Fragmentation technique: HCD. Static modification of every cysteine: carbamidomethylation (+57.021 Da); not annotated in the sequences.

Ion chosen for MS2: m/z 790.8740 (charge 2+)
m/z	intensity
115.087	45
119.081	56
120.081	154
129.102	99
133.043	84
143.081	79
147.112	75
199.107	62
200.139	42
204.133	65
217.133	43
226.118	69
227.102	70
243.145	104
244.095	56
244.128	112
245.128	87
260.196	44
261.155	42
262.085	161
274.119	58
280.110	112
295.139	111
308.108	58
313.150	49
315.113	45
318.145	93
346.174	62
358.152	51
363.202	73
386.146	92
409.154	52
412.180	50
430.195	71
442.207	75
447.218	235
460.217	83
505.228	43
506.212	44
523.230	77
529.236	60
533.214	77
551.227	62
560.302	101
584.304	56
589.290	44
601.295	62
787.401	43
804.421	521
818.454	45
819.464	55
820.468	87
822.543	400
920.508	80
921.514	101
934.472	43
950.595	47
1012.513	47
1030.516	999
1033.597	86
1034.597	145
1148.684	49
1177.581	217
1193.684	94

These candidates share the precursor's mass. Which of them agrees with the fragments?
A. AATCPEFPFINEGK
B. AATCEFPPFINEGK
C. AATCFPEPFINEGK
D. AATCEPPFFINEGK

Best fit: C

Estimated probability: 99%
Peak identities: a2 = 115.087 | imm. F = 120.081 | y1-H2O = 129.102 | imm. C(cam) = 133.043 | b2 = 143.081 | y1 = 147.112 | int(PE-CO) = 199.107 | y2 = 204.133 | int(FP-CO) = 217.133 | b3-H2O = 226.118 | int(PE) = 227.102 | b3 = 244.128 | int(FP) = 245.128 | int(TC) = 262.085 | b4-H2O = 386.146 | int(TCF) = 409.154 | y4-NH3 = 430.195 | y4 = 447.218 | a5 = 523.230 | b5-H2O = 533.214 | b5 = 551.227 | y5 = 560.302 | int(PEPFI) = 584.304 | y10²⁺ = 589.290 | int(PFINE) = 601.295 | y7-NH3 = 787.401 | y7 = 804.421 | y9-H2O = 1012.513 | y9 = 1030.516 | y10 = 1177.581